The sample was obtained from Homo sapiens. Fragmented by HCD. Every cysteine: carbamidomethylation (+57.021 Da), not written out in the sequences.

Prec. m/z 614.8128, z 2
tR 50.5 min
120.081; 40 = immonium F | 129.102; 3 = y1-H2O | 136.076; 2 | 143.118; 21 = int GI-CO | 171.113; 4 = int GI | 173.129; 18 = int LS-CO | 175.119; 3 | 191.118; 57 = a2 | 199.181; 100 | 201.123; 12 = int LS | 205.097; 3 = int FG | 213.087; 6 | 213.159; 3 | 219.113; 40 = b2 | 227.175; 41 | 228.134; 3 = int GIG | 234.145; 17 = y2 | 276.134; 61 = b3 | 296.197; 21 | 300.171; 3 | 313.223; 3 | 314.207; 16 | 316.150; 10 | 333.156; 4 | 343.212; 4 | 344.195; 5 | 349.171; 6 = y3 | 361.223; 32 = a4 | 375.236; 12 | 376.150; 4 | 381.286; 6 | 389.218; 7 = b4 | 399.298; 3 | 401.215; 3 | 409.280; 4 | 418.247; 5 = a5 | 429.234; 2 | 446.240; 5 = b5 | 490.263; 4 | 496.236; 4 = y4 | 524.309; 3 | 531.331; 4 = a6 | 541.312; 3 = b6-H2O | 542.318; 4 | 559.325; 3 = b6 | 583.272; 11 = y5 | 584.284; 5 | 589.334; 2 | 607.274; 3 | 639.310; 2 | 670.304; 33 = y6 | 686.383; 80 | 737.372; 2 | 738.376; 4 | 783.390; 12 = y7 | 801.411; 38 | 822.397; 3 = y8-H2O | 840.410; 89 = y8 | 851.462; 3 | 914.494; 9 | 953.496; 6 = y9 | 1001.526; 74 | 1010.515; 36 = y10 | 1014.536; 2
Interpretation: AFGIGLSSFDSK
Confidence: 99%
Precursor mass error: -2.0 ppm | Cleavages seen: 9 of 11 | From protein: Tubby-related protein 3 (TULP3, O75386) | Protein positions: 427-438
Probable second peptide in the scan: LISIDPVDLSR/2 at m/z 614.35, with 175.119 (y1); 227.175 (b2); 314.207 (b3); 375.236 (y3); 490.263 (y4); 542.318 (b5); 589.334 (y5); 686.383 (y6); 801.411 (y7); 914.494 (y8); 1001.526 (y9)